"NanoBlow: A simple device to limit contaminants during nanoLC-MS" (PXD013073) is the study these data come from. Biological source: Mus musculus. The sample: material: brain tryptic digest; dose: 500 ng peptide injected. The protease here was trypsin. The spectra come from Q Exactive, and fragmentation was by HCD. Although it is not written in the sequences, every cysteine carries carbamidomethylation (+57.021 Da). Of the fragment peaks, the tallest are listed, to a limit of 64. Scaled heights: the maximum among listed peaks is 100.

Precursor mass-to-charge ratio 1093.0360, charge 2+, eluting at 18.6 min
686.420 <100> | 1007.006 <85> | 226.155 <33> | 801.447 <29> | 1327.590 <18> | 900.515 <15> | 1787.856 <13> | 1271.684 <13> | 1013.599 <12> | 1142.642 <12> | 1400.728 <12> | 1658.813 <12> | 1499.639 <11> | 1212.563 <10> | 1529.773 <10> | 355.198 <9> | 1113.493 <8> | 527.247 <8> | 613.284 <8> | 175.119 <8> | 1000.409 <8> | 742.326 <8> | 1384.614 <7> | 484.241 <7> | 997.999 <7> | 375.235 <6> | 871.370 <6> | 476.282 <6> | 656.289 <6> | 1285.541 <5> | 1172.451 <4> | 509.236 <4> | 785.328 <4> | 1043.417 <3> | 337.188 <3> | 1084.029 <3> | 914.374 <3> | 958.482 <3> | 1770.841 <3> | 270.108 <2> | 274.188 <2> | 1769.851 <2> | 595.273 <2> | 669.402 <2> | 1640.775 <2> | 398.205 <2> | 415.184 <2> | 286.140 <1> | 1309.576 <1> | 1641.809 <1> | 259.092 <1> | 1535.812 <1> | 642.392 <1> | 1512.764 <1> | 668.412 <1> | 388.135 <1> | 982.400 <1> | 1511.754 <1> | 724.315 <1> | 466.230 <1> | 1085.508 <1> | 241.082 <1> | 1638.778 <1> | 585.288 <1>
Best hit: GDPKEEEEEELVDPLTTVR
Probability: 0.99
Alternative assignments: none close
Mass error: +6.4 ppm; Bond coverage: 16 of 18; Precursor neutral mass: 2184.057 Da; Termini: one end was not made by the enzyme
Interpreted peaks:
- 175.119: y1
- 226.155: internal PK
- 241.082: internal EE-H2O
- 259.092: internal EE
- 270.108: b3
- 274.188: y2
- 337.188: internal PKE-H2O
- 355.198: internal PKE
- 375.235: y3
- 388.135: internal EEE
- 398.205: b4
- 476.282: y4
- 484.241: internal PKEE
- 509.236: b5-H2O
- 527.247: b5
- 613.284: internal PKEEE
- 656.289: b6
- 668.412: y6-H2O
- 686.420: y6
- 742.326: internal PKEEEE
- 785.328: b7
- 801.447: y7
- 900.515: y8
- 914.374: b8
- 958.482: y16++
- 997.999: y17-H2O++
- 1007.006: y17++
- 1013.599: y9
- 1043.417: b9
- 1084.029: prec-H2O++
- 1142.642: y10
- 1172.451: b10
- 1271.684: y11
- 1285.541: b11
- 1384.614: b12
- 1400.728: y12
- 1499.639: b13
- 1511.754: y13-H2O
- 1512.764: y13-H2O 13C
- 1529.773: y13
- 1658.813: y14
- 1769.851: y15-H2O
- 1770.841: y15-NH3
- 1787.856: y15